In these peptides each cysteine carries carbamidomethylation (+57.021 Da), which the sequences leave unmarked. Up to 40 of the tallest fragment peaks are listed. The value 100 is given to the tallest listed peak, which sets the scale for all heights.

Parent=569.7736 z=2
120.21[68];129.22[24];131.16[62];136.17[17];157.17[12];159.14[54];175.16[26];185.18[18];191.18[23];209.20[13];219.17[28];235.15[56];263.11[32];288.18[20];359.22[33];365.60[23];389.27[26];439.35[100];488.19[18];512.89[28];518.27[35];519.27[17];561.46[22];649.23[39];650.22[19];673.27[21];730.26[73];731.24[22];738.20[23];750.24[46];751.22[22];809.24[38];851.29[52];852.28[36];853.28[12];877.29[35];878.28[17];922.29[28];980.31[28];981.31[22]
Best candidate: SAETTMETLR
Estimated confidence: firm
Elemental formula: C45H79N13O19S
Bonds covered: 5 of 9
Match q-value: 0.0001
From protein: Smrter, isoform G (Smr, M9PGZ8)
Protein positions: 750-759
Order not fixed by the main ion series: S1-A2, E3-T5, T8-L9
Peak identities: 175.16: y1; 389.27: y3; 518.27: y4; 649.23: y5; 980.31: y8; 159.14: b2; 157.17: y1-H2O; 131.16: a2; 288.18: y2 or b3; 750.24: y6 or b7; 851.29: y7 or b8; 650.22: y5 isotope; 981.31: y8 isotope

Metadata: Species listed for the study: Drosophila melanogaster and Homo sapiens. The digest was prepared with trypsin. What were the spectra measured on? Orbitrap Fusion. Expect fragment mass errors of up to 0.5 m/z.